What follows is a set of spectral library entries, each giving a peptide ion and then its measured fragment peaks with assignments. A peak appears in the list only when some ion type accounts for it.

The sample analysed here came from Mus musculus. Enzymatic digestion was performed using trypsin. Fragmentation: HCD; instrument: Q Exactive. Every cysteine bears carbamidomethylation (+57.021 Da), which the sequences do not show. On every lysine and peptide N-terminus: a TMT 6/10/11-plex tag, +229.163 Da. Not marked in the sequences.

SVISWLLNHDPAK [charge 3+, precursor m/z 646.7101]
* 110.071(9717) (Imm-H)
* 159.091(3711) (Imm-W)
* 201.123(364) (internal IS)
* 230.170(9380) (intact tag)
* 252.109(779) (internal NH)
* 253.093(1940) (internal HD)
* 317.202(844) (b1)
* 367.135(708) (internal NHD)
* 376.275(5503) (y1)
* 416.270(1342) (b2)
* 430.285(508) (y2-NH3)
* 447.312(1087) (y2)
* 529.354(1970) (b3)
* 544.365(10000) (y3)
* 598.375(1060) (b4-H2O)
* 616.386(3052) (b4)
* 659.391(1155) (y4)
* 774.470(1050) (a5)
* 784.453(1523) (b5-H2O)
* 802.464(2668) (b5)
* 915.548(2391) (b6)
* 1028.632(809) (b7)
* 1142.672(558) (b8)
Confidence: secure

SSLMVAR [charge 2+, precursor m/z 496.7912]
* 104.053(1984) (Imm-M)
* 112.087(1273) (Imm-R-NH3)
* 157.108(365) (y1-H2O)
* 158.092(2703) (y1-NH3)
* 171.113(295) (internal VA)
* 175.118(10000) (y1)
* 201.123(301) (internal SL)
* 229.129(1869) (y2-NH3)
* 230.170(4009) (intact tag)
* 246.155(715) (y2)
* 289.206(444) (a1)
* 317.201(959) (b1)
* 328.198(490) (y3-NH3)
* 332.163(547) (internal SLM)
* 345.223(488) (y3)
* 376.238(314) (a2)
* 404.233(1858) (b2)
* 476.262(591) (y4)
* 487.785(430) (precursor-H2O++)
* 489.322(1240) (a3)
* 499.306(341) (b3-H2O)
* 517.317(6246) (b3)
* 589.347(586) (y5)
* 620.361(865) (a4)
* 630.348(276) (b4-H2O)
* 648.357(8819) (b4)
* 676.379(907) (y6)
* 719.431(656) (a5)
* 747.425(2626) (b5)
* 818.469(613) (b6)
Confidence: secure

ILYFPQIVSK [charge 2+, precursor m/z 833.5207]
* 101.071(412) (Imm-Q)
* 120.081(1487) (Imm-F)
* 136.075(1146) (Imm-Y)
* 198.123(285) (internal PQ-CO)
* 226.118(2141) (internal PQ)
* 230.170(10000) (intact tag)
* 249.159(226) (internal LY-CO)
* 277.154(303) (internal LY)
* 315.259(3254) (a1)
* 339.202(1349) (internal PQI)
* 343.254(5532) (b1)
* 373.187(273) (internal FPQ)
* 376.275(2328) (y1)
* 428.342(611) (a2)
* 438.271(435) (internal PQIV)
* 456.337(5508) (b2)
* 463.307(3059) (y2)
* 486.271(276) (internal FPQI)
* 562.375(1993) (y3)
* 591.406(1147) (a3)
* 619.400(5483) (b3)
* 675.458(1288) (y4)
* 738.473(1273) (a4)
* 766.468(2764) (b4)
* 786.491(190) (y5-NH3)
* 803.518(413) (y5)
* 900.570(4836) (y6)
* 963.586(213) (a6)
* 991.579(737) (b6)
* 1047.637(1143) (y7)
* 1076.666(217) (a7)
* 1104.665(361) (b7)
* 1203.729(202) (b8)
* 1210.700(641) (y8)
* 1323.786(739) (y9)
Confidence: secure